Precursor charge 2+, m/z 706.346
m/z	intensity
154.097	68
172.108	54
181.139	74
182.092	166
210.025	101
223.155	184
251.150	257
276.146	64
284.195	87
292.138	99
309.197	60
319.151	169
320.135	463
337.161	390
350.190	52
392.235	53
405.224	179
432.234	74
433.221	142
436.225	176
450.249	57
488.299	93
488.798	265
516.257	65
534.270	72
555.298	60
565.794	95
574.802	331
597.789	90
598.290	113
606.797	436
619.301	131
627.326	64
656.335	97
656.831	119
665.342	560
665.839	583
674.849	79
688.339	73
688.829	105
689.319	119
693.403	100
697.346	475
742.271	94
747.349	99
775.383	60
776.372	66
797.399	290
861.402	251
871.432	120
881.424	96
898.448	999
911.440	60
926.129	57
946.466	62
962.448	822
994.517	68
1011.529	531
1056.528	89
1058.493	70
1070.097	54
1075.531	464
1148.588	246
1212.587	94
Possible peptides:
1. QAHLTNQYM[Oxidation]QR[Label:13C(6)]	very strong, 99%
PTMs: oxidation on M9 and a heavy SILAC label on R11 | Molecular formula: C52[13C]6H92N20O19S | Calculated mass: 1410.6770 Da | Source protein: Polyadenylate-binding protein 1 (PABPC1, P11940) | Order taken from the database: Q1-A2, Y8-M9
Annotation:
- y_1, 181.14
- y_2, 309.20
- y_4, 619.30
- y_5, 747.35
- y_6, 861.40
- y_7, 962.45
- y_8, 1075.53
- y_9, 1212.59
- y_9 2+, 606.80
- b_3, 337.16
- b_4, 450.25
- b_5 2+, 276.15
- b_6, 665.34
- y_3-CH4SO, 392.24
- y_4-CH4SO, 555.30
- y_6-CH4SO, 797.40
- y_7-CH4SO, 898.45
- y_8-CH4SO, 1011.53
- y_8-NH3, 1058.49
- y_9-CH4SO, 1148.59
- y_9-CH4SO 2+, 574.80
- y_9-H2O 2+, 597.79
- y_9-NH3 2+, 598.29
- b_2-H2O, 182.09
- b_3-H2O, 319.15
- b_3-NH3, 320.14
- b_4-H2O, 432.23
- b_4-NH3, 433.22
- b_5-NH3, 534.27
- b_7-H2O, 775.38
- b_7-NH3, 776.37
- a_2, 172.11
- parent-H2O 2+, 697.35
- internal-HL-CO, 223.16
- internal-HL, 251.15

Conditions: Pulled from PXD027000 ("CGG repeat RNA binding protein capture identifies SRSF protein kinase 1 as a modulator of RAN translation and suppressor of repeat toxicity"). Organism: Homo sapiens. Recorded for this sample: strain: HEK293T; material: cells; extract: FLAG pull-down of PP7-tagged RNA. Protease for the digest: trypsin. Tandem mass spectra were obtained on Orbitrap Fusion by means of HCD fragmentation.